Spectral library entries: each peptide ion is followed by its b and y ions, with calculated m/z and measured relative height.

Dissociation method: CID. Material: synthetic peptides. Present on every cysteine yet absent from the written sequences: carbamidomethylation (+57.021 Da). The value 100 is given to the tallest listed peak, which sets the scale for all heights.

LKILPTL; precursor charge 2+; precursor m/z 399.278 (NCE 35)
<peaks>
132.102; 6 "y1"
233.150; 2 "y2"
242.186; 14 "b2"
330.202; 100 "y3"
333.731; 4 "b6++"
342.736; 2 "y6++"
355.270; 8 "b3"
443.286; 7 "y4"
468.354; 88 "b4"
556.370; 12 "y5"
565.407; 2 "b5"
666.455; 18 "b6"
684.465; 2 "y6"
</peaks>

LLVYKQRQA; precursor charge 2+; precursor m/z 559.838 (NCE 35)
<peaks>
218.114; 2 "y2"
227.175; 47 "b2"
309.205; 2 "b5++"
315.688; 10 "y5++"
326.244; 23 "b3"
373.234; 11 "b6++"
374.215; 21 "y3"
397.219; 34 "y6++"
446.754; 93 "y7++"
451.285; 12 "b7++"
489.307; 9 "b4"
502.273; 100 "y4"
503.296; 42 "y8++"
515.314; 57 "b8++"
617.402; 20 "b5"
630.368; 57 "y5"
745.461; 13 "b6"
793.432; 100 "y6"
892.500; 49 "y7"
901.562; 11 "b7"
</peaks>

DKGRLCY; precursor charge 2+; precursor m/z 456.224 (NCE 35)
<peaks>
182.081; 9 "y1"
244.129; 5 "b2"
285.672; 2 "b5++"
301.151; 2 "b3"
334.663; 2 "y5++"
342.112; 11 "y2"
365.687; 37 "b6++"
398.710; 100 "y6++"
570.336; 8 "b5"
611.297; 4 "y4"
668.318; 92 "y5"
730.366; 4 "b6"
</peaks>

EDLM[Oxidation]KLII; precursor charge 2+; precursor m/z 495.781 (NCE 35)
<peaks>
245.186; 33 "y2"
358.270; 4 "y3"
373.691; 21 "b6++"
430.233; 100 "b7++"
486.365; 52 "y4"
505.196; 3 "b4"
633.291; 15 "b5"
746.484; 59 "y6"
859.459; 93 "b7"
</peaks>

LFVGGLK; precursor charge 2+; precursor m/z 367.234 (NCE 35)
<peaks>
147.113; 1 "y1"
261.160; 55 "b2"
317.218; 2 "y3"
374.240; 23 "y4"
473.308; 100 "y5"
474.271; 28 "b5"
620.377; 22 "y6"
</peaks>

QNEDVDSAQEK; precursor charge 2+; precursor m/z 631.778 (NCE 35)
<peaks>
276.155; 7 "y2"
404.214; 7 "y3"
475.251; 11 "y4"
510.728; 4 "y9++"
562.283; 29 "y5"
586.247; 11 "b5"
677.310; 100 "y6"
776.378; 21 "y7"
891.405; 18 "y8"
1020.448; 7 "y9"
</peaks>

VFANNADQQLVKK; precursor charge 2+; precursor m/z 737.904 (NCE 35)
<peaks>
247.144; 13 "b2"
275.208; 2 "y2"
318.181; 8 "b3"
372.242; 7 "y6++"
429.756; 2 "y7++"
432.224; 7 "b4"
465.274; 1 "y8++"
487.360; 2 "y4"
522.296; 6 "y9++"
579.317; 24 "y10++"
615.419; 100 "y5"
617.304; 1 "b6"
664.852; 5 "b12++"
688.370; 37 "y12++"
743.477; 1 "y6"
858.504; 14 "y7"
860.390; 4 "b8"
988.448; 6 "b9"
1043.584; 31 "y9"
1157.627; 21 "y10"
1228.664; 20 "y11"
1328.696; 26 "b12"
</peaks>

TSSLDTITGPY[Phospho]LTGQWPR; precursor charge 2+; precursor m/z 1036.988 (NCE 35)
<peaks>
458.251; 10 "y3"
504.230; 6 "b5"
586.310; 2 "y4"
599.276; 3 "y9++"
605.278; 4 "b6"
643.331; 16 "y5"
678.311; 3 "y11++"
718.362; 8 "b7"
734.853; 2 "y12++"
744.379; 13 "y6"
785.377; 3 "y13++"
819.409; 13 "b8"
842.890; 3 "y14++"
857.463; 8 "y7"
876.431; 5 "b9"
899.432; 5 "y15++"
942.948; 4 "y16++"
973.484; 3 "b10"
986.464; 1 "y17++"
1100.492; 1 "y8"
1197.545; 38 "y9"
1216.513; 2 "b11"
1254.567; 100 "y10"
1329.597; 4 "b12"
1355.614; 95 "y11"
1430.645; 3 "b13"
1468.698; 12 "y12"
1569.746; 8 "y13"
1615.725; 4 "b15"
1684.773; 3 "y14"
1801.804; 6 "b16"
</peaks>

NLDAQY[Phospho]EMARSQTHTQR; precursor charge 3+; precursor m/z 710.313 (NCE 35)
<peaks>
228.134; 3 "b2"
343.161; 2 "b3"
404.225; 1 "y3"
414.198; 2 "b4"
507.265; 4 "y8++"
541.284; 2 "y4"
542.257; 3 "b5"
542.784; 2 "y9++"
608.304; 4 "y10++"
636.758; 2 "b10++"
642.332; 2 "y5"
672.826; 15 "y11++"
680.274; 1 "b11++"
785.287; 2 "b6"
794.827; 15 "b13++"
857.422; 2 "y7"
858.370; 10 "y13++"
893.888; 33 "y14++"
914.329; 1 "b7"
951.402; 100 "y15++"
977.909; 1 "b16++"
1007.944; 1 "y16++"
1013.523; 13 "y8"
1045.370; 1 "b8"
</peaks>

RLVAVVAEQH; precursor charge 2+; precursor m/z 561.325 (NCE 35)
<peaks>
284.135; 6 "y2"
319.721; 2 "b6++"
341.680; 2 "y6++"
355.240; 3 "b7++"
369.261; 3 "b3"
413.178; 4 "y3"
419.761; 2 "b8++"
440.298; 4 "b4"
484.215; 17 "y4"
539.366; 27 "b5"
583.283; 12 "y5"
638.435; 33 "b6"
682.352; 4 "y6"
709.472; 26 "b7"
753.389; 3 "y7"
838.515; 64 "b8"
852.457; 1 "y8"
965.541; 3 "y9"
966.573; 100 "b9"
</peaks>

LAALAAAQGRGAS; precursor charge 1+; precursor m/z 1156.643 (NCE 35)
<peaks>
369.250; 1 "b4"
390.210; 2 "y4"
440.287; 5 "b5"
447.231; 6 "y5"
511.324; 14 "b6"
575.290; 4 "y6"
582.361; 12 "b7"
646.327; 10 "y7"
710.420; 8 "b8"
717.364; 10 "y8"
767.441; 6 "b9"
788.401; 10 "y9"
901.485; 9 "y10"
923.542; 92 "b10"
972.522; 11 "y11"
980.564; 23 "b11"
1043.559; 4 "y12"
1051.601; 100 "b12"
</peaks>

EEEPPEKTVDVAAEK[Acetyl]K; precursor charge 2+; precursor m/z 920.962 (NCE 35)
<peaks>
317.218; 7 "y2"
388.135; 1 "b3"
446.261; 1 "y3"
517.298; 4 "y4"
588.335; 7 "y5"
662.817; 1 "b12++"
678.872; 5 "y12++"
687.404; 20 "y6"
711.283; 2 "b6"
727.398; 100 "y13++"
791.920; 12 "y14++"
802.430; 6 "y7"
839.378; 1 "b7"
847.910; 4 "b15++"
901.499; 1 "y8"
1002.547; 8 "y9"
1039.494; 1 "b9"
1130.642; 5 "y10"
1154.521; 10 "b10"
1253.590; 2 "b11"
1259.684; 1 "y11"
1324.627; 3 "b12"
1356.737; 5 "y12"
1395.664; 2 "b13"
1453.790; 3 "y13"
1524.706; 5 "b14"
1694.812; 2 "b15"
</peaks>

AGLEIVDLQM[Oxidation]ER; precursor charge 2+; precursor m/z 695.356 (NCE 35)
<peaks>
242.150; 3 "b3"
304.162; 6 "y2"
371.193; 14 "b4"
451.197; 25 "y3"
453.721; 2 "y7++"
484.277; 25 "b5"
510.263; 2 "y8++"
574.784; 7 "y9++"
579.255; 37 "y4"
583.345; 35 "b6"
631.326; 5 "y10++"
659.837; 2 "y11++"
698.372; 2 "b7"
807.367; 100 "y6"
811.456; 21 "b8"
906.435; 92 "y7"
939.515; 14 "b9"
1019.519; 30 "y8"
1086.550; 6 "b10"
1148.562; 6 "y9"
1215.593; 8 "b11"
</peaks>